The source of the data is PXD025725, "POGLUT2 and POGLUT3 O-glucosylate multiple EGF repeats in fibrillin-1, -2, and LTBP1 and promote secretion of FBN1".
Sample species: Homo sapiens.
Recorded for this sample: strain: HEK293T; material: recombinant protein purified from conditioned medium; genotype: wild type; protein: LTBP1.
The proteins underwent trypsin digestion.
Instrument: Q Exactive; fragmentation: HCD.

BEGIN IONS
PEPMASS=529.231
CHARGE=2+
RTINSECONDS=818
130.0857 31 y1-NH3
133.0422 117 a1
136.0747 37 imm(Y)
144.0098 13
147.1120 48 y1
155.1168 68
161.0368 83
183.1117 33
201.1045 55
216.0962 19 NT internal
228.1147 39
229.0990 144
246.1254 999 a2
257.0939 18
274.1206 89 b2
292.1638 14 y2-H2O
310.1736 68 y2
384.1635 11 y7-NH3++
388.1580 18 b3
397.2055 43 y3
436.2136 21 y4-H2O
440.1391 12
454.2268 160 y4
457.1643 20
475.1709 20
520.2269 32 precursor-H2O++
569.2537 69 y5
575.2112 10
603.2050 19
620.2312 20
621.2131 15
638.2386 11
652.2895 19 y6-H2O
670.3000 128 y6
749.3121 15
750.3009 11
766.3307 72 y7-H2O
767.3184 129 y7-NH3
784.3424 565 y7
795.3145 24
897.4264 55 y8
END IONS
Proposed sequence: C[+57.0215]INTDGSYK
Confidence: near certain, 99%
Alternatives: nothing close
Chemical formula: C43H68N12O17S; Calculated monoisotopic mass: 1056.4546 Da; Intensity explained: 81%; Source protein: Latent-transforming growth factor beta-binding protein 1 (LTBP1, Q14766); Neutral mass: 1056.447 Da; Order not shown by the fragments: none